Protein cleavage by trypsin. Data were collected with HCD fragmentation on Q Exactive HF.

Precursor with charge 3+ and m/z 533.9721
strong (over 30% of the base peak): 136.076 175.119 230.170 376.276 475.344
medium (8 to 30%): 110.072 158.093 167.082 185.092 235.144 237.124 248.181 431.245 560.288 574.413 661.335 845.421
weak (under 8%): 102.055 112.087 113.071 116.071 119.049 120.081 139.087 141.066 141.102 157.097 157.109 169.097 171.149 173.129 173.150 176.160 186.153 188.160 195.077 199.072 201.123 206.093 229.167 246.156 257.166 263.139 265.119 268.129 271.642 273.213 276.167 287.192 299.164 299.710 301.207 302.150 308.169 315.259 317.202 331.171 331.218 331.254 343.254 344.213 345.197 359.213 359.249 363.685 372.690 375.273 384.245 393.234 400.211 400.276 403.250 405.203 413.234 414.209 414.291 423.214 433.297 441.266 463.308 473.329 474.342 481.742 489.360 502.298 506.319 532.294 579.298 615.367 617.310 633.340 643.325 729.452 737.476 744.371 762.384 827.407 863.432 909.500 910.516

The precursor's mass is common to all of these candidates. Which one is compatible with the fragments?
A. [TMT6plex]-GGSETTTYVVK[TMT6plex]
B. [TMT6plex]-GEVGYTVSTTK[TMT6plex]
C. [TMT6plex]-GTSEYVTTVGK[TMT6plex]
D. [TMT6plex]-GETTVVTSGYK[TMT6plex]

Candidate A: [TMT6plex]-GGSETTTYVVK[TMT6plex]. Count the b and y ions that match: 11 for A, 2 for B, 3 for C and 2 for D.

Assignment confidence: confident
Annotation: 376.276 = y1+, 475.344 = y2+, 574.413 = y3+, 737.476 = y4+, 287.192 = b1+, 344.213 = b2+, 431.245 = b3+, 560.288 = b4+, 661.335 = b5+, 762.384 = b6+, 863.432 = b7+, 359.249 = y1-NH3+, 413.234 = b3-H2O+, 643.325 = b5-H2O+, 744.371 = b6-H2O+, 845.421 = b7-H2O+, 403.250 = a3+, 532.294 = a4+, 633.340 = a5+, 235.144 = internal YV-CO, 237.124 = internal TY-CO, 263.139 = internal YV, 265.119 = internal TY, 102.055 = imm(E), 136.076 = imm(Y), 230.170 = tag ion